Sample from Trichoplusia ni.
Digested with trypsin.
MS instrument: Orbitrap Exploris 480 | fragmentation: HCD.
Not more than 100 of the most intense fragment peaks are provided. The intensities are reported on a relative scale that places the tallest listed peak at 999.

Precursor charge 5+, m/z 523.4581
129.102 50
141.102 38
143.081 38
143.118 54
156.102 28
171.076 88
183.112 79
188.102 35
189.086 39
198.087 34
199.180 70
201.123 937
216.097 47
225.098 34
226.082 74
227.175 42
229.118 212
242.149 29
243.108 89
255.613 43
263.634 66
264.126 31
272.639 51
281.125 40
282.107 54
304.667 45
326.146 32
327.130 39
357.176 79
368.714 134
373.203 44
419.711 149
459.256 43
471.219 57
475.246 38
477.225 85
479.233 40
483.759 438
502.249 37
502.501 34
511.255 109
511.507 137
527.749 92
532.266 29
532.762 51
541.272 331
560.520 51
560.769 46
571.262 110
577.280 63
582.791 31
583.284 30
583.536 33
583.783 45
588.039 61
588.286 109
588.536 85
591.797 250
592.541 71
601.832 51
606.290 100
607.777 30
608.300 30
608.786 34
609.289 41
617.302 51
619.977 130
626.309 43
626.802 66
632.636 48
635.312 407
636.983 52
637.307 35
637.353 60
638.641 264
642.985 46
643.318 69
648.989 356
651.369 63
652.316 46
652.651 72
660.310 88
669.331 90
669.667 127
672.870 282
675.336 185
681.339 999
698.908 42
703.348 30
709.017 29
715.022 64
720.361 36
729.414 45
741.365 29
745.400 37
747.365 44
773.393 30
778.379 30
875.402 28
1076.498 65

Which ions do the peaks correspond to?
y5²⁺	368.714
y7²⁺	483.759
y8²⁺	541.272
y9²⁺	591.797
y10²⁺	635.312
y12²⁺	720.361
y15³⁺	619.977
y16³⁺	648.989
y17³⁺	681.339
y18³⁺	715.022
b2	229.118
b3	357.176
b4	471.219
y1-H2O	129.102
y7-NH3²⁺	475.246
y8-H2O²⁺	532.266
y8-NH3²⁺	532.762
y9-H2O²⁺	582.791
y9-NH3²⁺	583.284
y10-H2O²⁺	626.309
y10-NH3²⁺	626.802
b11-NH3²⁺	607.777
a2	201.123
internal ST-H2O	171.076
internal NT-CO	188.102
internal ST	189.086
internal NT-H2O	198.087
internal NT	216.097
internal LQ	242.149
internal QN	243.108
internal PSFRDG	660.310

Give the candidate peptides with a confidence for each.
DLQNTPSFRDGISTDTENRYRK (prob. 0.99)